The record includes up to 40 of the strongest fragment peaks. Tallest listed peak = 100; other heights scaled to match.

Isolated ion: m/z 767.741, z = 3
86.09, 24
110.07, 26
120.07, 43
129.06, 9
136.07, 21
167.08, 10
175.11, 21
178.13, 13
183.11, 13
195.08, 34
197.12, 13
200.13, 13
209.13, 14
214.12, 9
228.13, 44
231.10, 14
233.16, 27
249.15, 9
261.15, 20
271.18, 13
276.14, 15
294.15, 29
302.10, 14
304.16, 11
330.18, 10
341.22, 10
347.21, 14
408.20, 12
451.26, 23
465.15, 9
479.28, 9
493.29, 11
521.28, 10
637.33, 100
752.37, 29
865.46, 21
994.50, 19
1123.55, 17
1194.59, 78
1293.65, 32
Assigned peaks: 175.11 -> y_1 +R, 451.26 -> y_3 +YL, 637.33 -> y_5 +GE, 752.37 -> y_6 +D, 865.46 -> y_7 +I, 994.50 -> y_8 +E, 1123.55 -> y_9 +E, 1194.59 -> y_10 +A, 1293.65 -> y_11 +V, 228.13 -> b_3 +AGV, 271.18 -> y_2-NH3, 200.13 -> a_3, 214.12 -> internal NV, 302.10 -> internal DGE
Hits:
- AGVFILNVGHVAEEIDGEYLR | secure, 99%
Elemental formula: C104H161N27O32
Theoretical neutral mass: 2300.1801 Da
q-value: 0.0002
Precursor neutral mass: 2300.201 Da

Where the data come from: enzyme=trypsin.